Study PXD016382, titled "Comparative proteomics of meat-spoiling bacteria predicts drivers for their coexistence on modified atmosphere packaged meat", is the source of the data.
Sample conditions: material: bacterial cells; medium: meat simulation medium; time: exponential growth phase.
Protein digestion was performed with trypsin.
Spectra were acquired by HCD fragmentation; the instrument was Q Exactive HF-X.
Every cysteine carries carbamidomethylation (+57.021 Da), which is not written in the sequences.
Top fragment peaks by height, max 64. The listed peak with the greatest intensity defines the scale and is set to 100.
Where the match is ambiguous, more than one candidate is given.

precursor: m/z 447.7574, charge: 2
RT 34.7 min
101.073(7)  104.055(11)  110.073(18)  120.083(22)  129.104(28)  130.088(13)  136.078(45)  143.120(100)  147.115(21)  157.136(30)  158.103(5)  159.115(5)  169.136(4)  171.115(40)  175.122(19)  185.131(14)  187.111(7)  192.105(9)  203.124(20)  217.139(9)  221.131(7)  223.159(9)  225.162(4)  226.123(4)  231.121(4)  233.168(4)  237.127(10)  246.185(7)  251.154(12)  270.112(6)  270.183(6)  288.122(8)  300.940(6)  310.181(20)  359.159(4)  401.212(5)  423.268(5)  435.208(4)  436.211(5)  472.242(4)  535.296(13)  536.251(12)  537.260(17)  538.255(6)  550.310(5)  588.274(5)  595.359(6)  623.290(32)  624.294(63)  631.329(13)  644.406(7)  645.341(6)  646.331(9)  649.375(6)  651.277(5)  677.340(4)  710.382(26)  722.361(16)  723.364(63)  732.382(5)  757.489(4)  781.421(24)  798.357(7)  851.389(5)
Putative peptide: LADTAIYK
ID confidence: 99%
Modified residues: none | Chemical formula: C41H67N9O13 | Monoisotopic mass: 893.4858 Da | Precursor mass error: +16.1 ppm | Share of listed intensity explained: 28% | Precursor neutral mass: 893.500 Da | Residues whose order the peaks leave open: none
Annotation:
y1-H2O: 129.104
y1-NH3: 130.088
Y immonium: 136.078
y1: 147.115
a2: 157.136
b2: 185.131
internal ADT-H2O: 270.112
internal ADT: 288.122
y2: 310.181
internal ADTA: 359.159
b4: 401.212
y3: 423.268
b5: 472.242
y5: 595.359
y6: 710.382
y7: 781.421
Probable second peptide in the scan: HLIGEVVK (2+), giving y2 246.185, b2 251.154, b5 550.310, y6 644.406, b6 649.375, y7 757.489